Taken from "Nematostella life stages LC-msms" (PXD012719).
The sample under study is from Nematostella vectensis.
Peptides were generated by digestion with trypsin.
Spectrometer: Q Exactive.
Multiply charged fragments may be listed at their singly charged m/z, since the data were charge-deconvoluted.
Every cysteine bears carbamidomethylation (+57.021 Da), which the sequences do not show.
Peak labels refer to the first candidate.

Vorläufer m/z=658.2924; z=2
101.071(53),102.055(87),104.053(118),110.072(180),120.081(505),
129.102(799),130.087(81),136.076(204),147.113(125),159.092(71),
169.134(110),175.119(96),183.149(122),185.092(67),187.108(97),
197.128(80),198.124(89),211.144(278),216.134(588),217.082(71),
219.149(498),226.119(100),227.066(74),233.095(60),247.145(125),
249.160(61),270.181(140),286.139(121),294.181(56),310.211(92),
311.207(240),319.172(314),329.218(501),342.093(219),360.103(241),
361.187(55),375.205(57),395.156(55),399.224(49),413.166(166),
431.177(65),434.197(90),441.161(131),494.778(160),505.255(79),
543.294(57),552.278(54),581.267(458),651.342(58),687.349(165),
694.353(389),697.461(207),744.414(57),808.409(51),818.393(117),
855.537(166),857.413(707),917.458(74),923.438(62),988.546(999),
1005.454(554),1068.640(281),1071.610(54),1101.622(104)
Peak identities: a1 = 102.055; immonium F = 120.081; immonium Y = 136.076; y1 = 175.119; a2 = 217.082; b2-H2O = 227.066; y3 = 319.172; b3-H2O = 342.093; b3 = 360.103; y4 = 434.197; b4-H2O = 441.161; y5 = 581.267; y6 = 694.353; y7 = 857.413
Peptide candidates:
  EDDVYIFDSGR	high
Matched intensity: 29% | Backbone bonds with an ion: 7 of 10 | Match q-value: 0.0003 | Protein: Gelsolin-like domain-containing protein (NEMVEDRAFT_v1g243391, A7S7K4) | Residues: 304-314 | Neutral mass: 1314.570 Da | Order not fixed by the main ion series: E1-D3, S9-G10